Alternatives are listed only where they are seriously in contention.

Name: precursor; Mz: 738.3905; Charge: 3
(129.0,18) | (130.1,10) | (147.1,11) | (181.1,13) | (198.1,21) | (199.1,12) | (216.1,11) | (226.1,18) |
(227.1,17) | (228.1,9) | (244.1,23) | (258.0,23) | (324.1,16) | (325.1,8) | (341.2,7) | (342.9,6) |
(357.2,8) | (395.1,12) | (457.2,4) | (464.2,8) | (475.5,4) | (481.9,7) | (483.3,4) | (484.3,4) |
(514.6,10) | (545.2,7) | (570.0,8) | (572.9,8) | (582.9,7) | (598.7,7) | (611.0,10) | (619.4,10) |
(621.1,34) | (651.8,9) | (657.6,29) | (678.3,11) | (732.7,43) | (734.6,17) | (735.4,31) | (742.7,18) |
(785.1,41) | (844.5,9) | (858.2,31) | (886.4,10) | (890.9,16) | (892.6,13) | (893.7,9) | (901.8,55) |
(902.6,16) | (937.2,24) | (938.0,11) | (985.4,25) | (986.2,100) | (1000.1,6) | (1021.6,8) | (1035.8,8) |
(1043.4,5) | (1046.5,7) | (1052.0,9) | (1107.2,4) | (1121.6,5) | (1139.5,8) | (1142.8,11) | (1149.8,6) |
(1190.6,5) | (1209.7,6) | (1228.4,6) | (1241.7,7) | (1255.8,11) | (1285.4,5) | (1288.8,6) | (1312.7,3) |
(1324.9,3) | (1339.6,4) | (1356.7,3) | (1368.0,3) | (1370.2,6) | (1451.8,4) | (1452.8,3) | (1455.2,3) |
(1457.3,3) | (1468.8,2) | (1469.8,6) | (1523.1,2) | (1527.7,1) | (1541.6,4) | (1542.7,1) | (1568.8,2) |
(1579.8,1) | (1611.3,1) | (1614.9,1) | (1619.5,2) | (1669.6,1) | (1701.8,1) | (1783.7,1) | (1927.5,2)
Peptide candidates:
1. QDPASFVLDTPREVINGNIK, 0.98
Mods: none
Formula: C97H157N27O32
Error: +0.4 ppm
Intensity explained: 42%
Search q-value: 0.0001
Organism: Xenopus laevis
Precursor neutral mass: 2212.150 Da
Residues the ladder does not order: F6-V7, P11-R12, E13-I15, N16-I19
Annotation:
129.0  y1-H2O
147.1  y1
216.1  a2 or y4++
226.1  b2-H2O
244.1  b2
324.1  b3-NH3
341.2  b3
357.2  y3-NH3
395.1  b4-NH3
545.2  y5
621.1  y11++
657.6  y18+++
678.3  y12++
732.7  prec-H2O+++
735.4  y13++
858.2  y15++
886.4  y8
901.8  y16++
937.2  y17++
985.4  y18++
1043.4  y19++
1121.6  y10-H2O
1139.5  y10
1451.8  y13-NH3
1452.8  y13-NH3 isotope
1468.8  y13

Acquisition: Taxonomy: Xenopus laevis. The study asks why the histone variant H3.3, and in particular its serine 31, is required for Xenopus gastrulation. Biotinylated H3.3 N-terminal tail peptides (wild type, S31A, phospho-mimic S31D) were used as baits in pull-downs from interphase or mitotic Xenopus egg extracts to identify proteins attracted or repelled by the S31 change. Sample conditions: material: egg extract; extract: biotinylated H3.3 N-terminal tail peptide pull-down, streptavidin beads. The peptides come from proteins digested with trypsin. Setup: Orbitrap Fusion, HCD. Fragments were measured at unit resolution, so match them within 0.5 m/z.